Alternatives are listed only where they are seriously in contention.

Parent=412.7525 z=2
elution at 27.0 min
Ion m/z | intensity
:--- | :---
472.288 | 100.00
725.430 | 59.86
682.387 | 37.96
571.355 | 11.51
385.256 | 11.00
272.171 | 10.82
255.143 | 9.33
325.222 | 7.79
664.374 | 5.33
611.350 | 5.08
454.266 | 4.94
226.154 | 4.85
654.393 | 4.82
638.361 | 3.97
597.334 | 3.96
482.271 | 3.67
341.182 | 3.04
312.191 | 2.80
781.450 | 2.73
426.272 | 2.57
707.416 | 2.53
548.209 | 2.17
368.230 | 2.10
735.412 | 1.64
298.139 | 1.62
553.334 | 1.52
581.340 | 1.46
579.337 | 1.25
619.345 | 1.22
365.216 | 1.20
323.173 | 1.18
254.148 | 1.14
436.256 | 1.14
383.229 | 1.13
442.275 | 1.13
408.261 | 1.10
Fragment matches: 272.17 y2 +PR, 385.26 y3 +L, 472.29 y4 +S, 571.36 y5 +V, 654.39 y6 +T[Dehydrated], 725.43 y7 +A, 254.15 b3 +VAT[Dehydrated], 553.33 b6 +VSL, 255.14 y2-NH3, 368.23 y3-NH3, 707.42 y7-H2O, 226.15 a3, 341.18 int AT[Dehydrated]VS, 383.23 int T[Dehydrated]VSL
Proposed peptide: VAT[Dehydrated]VSLPR 90%
Mods: dehydration on T3
Theoretical neutral mass: 823.4916 Da
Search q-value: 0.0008
Source protein: Trypsin (P00761)
Position in protein: 108-115
Residues the ladder does not order: P7-R8

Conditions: Origin (species): Caulobacter vibrioides NA1000. The sample: strain: NA1000; material: whole cells. The peptides result from digestion with trypsin. Acquisition instrument: timsTOF Pro.